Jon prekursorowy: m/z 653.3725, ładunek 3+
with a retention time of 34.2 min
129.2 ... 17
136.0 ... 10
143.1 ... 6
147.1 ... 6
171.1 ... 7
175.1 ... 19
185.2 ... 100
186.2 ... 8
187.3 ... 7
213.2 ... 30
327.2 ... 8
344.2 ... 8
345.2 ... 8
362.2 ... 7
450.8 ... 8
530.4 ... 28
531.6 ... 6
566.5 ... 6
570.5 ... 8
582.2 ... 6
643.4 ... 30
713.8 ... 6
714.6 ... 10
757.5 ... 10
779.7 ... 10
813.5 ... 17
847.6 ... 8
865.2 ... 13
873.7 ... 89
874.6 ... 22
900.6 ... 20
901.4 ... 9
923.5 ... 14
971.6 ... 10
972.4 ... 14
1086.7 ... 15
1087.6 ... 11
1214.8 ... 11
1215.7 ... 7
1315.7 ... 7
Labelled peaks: y1 175.1; y4 530.4; y5 643.4; y7 813.5; y8 900.6; y8^2+ 450.8; y9 971.6; y10 1086.7; y11 1214.8; y14^2+ 779.7; y16^2+ 873.7; y17^2+ 923.5; b2 213.2; b13 1315.7; a2 185.2; y4 isotope 531.6; y8 isotope 901.4; y10 isotope 1087.6; y11 isotope 1215.7
Putative peptide: LVSTNQTKDASGIINIKR
Reliability: 0.99
PTMs: none | Theoretical neutral mass: 1957.0956 Da | Mass error: +0.0 ppm | Bond coverage: 11 of 17 | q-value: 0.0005 | Residues whose order the peaks leave open: S3-T4, N5-T7, G12-I13, N15-K17

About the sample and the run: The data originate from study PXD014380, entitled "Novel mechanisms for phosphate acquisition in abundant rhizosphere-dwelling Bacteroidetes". Sample origin: Flavobacterium sp. 316. Conditions of this sample: strain: DSM2064 (UW101); treatment: phosphate replete; dose: 1.4 mM KH2PO4; medium: Minimal A medium with glucose. Proteins were subjected to digestion with trypsin. What were the spectra measured on? Orbitrap Fusion ETD. Fragment masses are of low resolution, good to about 0.5 m/z.